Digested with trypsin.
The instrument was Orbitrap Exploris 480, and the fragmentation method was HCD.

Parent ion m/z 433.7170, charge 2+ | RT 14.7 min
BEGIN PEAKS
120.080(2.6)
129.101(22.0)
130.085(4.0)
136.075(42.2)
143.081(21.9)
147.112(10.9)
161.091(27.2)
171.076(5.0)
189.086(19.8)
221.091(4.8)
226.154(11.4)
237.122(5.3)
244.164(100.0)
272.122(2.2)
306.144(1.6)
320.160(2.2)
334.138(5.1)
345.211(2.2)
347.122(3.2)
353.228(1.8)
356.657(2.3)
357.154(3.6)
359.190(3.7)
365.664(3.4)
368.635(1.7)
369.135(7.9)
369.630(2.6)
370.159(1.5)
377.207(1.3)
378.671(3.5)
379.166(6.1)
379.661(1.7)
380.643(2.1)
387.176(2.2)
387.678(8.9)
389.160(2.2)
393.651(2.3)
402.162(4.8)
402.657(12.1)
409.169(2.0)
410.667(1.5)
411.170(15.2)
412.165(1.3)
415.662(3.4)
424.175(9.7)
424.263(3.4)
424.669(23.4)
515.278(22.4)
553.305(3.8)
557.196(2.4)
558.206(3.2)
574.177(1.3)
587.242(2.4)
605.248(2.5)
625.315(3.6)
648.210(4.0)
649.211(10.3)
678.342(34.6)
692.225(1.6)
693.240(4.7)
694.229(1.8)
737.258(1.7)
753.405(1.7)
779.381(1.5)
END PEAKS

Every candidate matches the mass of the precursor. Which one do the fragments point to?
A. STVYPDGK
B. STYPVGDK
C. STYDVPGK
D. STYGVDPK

D fits best. The counts of b and y ions that match are 4 for A, 5 for B, 5 for C and 8 for D.

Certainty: near certain
Marked peaks: y1-H2O+ (129.101), y1-NH3+ (130.085), Imm-Y (136.075), y1+ (147.112), a2+ (161.091), b2-H2O+ (171.076), b2+ (189.086), YG internal (221.091), y2-H2O+ (226.154), y2+ (244.164), GVD internal (272.122), YGV internal (320.160), b3-H2O+ (334.138), y3+ (359.190), b4+ (409.169), y5+ (515.278), b6-H2O+ (605.248), y6+ (678.342), y7+ (779.381)